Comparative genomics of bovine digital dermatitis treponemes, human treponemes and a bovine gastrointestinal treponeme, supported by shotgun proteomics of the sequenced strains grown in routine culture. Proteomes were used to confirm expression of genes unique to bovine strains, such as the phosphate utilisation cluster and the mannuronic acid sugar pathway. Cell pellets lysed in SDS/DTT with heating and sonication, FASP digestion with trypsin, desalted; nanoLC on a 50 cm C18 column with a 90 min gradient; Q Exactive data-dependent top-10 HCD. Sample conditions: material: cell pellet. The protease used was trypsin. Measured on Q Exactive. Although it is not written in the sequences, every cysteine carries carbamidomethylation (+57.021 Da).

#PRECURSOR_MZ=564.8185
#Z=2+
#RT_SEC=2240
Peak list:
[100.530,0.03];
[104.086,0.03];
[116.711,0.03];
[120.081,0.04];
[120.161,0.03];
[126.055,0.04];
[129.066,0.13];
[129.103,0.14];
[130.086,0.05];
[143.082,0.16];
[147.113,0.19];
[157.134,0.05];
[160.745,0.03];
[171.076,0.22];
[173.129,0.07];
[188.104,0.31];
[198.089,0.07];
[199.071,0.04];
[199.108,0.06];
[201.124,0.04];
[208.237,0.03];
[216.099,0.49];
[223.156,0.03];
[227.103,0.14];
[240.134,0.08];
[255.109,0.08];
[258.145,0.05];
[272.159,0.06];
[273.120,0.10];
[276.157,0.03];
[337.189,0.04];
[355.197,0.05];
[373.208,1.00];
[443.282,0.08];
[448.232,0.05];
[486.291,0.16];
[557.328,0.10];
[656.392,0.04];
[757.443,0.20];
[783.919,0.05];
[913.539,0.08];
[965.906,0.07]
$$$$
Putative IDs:
  NTGVTVALPEK	0.99
PTMs: none; Elemental formula: C49H85N13O17; Theoretical neutral mass: 1127.6186 Da; Matched intensity: 74%; Bond coverage: 9 of 10; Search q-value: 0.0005; Stretches of unproven order: N1-T2
Fragment annotation:
y1-H2O	129.103
y1-NH3	130.086
y1	147.113
internal VT-CO	173.129
a2	188.104
b2-H2O	198.089
b2-NH3	199.071
internal PE-CO	199.108
internal VT	201.124
b2	216.099
internal PE	227.103
b3-H2O	255.109
y2-H2O	258.145
internal TVA	272.159
b3	273.120
y2	276.157
y3-H2O	355.197
y3	373.208
y4	486.291
y5	557.328
y6	656.392
y7	757.443
y9	913.539